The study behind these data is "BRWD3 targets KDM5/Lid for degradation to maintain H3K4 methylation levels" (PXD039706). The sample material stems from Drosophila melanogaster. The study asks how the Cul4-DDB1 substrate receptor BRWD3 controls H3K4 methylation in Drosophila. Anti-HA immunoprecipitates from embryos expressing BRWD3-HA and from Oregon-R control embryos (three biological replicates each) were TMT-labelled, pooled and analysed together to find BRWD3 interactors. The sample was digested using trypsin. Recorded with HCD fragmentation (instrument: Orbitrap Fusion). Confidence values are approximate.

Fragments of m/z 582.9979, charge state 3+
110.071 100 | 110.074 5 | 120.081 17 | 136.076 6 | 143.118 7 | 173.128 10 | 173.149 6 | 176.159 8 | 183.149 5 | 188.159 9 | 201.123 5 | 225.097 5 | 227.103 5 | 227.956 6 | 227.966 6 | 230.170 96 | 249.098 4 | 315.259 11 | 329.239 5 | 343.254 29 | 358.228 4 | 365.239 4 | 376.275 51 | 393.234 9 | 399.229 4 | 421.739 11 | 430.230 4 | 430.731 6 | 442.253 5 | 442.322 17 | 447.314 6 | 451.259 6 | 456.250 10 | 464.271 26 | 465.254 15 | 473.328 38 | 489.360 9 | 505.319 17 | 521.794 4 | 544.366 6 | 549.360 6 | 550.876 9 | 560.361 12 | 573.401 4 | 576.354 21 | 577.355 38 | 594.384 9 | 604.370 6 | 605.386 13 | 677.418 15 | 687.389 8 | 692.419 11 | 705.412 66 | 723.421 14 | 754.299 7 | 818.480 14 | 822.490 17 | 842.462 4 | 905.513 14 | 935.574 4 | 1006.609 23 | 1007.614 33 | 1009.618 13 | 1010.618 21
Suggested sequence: (+229.16)-YALQHSLEAEK(+229.16) (0.99)
Assignments: 110.07 (immonium H) | 136.08 (immonium Y) | 173.13 (internal SL-CO) | 201.12 (internal SL) | 225.10 (internal HS) | 230.17 (intact tag) | 365.24 (a1+) | 376.28 (y1+) | 393.23 (b1+) | 421.74 (b5++) | 456.25 (b6-H2O++) | 464.27 (b2+) | 465.25 (b6++) | 505.32 (y2+) | 521.79 (b7++) | 549.36 (a3+) | 576.35 (y3+) | 577.36 (b3+) | 677.42 (a4+) | 687.39 (y4-H2O+) | 705.41 (b4+) | 818.48 (y5+) | 842.46 (b5+) | 905.51 (y6+)